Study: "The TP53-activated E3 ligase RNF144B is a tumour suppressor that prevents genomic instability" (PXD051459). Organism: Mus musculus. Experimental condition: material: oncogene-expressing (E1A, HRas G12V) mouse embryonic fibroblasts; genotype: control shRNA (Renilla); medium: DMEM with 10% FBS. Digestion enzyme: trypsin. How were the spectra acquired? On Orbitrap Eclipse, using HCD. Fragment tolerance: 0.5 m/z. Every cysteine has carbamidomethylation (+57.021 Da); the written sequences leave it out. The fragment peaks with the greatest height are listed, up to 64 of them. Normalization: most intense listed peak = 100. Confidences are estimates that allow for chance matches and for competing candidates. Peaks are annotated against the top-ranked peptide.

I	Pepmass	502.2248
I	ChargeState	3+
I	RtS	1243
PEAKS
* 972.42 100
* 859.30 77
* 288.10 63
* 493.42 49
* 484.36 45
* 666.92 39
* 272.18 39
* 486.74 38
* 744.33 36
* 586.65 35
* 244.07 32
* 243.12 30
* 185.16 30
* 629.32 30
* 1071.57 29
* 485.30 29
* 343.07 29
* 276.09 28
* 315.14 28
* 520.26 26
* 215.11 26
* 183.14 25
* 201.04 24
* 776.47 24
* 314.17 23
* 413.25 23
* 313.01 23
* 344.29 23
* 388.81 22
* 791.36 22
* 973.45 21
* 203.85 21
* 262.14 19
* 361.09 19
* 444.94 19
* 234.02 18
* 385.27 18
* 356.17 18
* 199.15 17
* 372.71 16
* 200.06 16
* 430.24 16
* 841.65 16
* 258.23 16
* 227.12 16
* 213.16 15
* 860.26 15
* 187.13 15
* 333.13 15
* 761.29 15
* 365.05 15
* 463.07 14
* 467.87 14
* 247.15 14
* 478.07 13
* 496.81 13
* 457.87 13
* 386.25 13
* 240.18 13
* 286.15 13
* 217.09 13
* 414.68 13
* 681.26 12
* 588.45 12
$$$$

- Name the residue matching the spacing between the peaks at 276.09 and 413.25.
  The gap is 137.16, which matches histidine (H), residue mass 137.06.

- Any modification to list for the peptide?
  No.

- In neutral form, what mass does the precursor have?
  1503.653 Da = 3 × (m/z − 1.00728).

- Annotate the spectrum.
  276.09: y2, 333.13: b3, 413.25: y3, 430.24: y7++, 486.74: y8++, 586.65: y10++, 629.32: y5, 666.92: y11++, 744.33: y6, 761.29: b7, 859.30: y7, 860.26: y7 M+1, 972.42: y8, 973.45: y8 M+1, 1071.57: y9

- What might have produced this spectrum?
  TACTVLDDSEHEK
Conf.: secure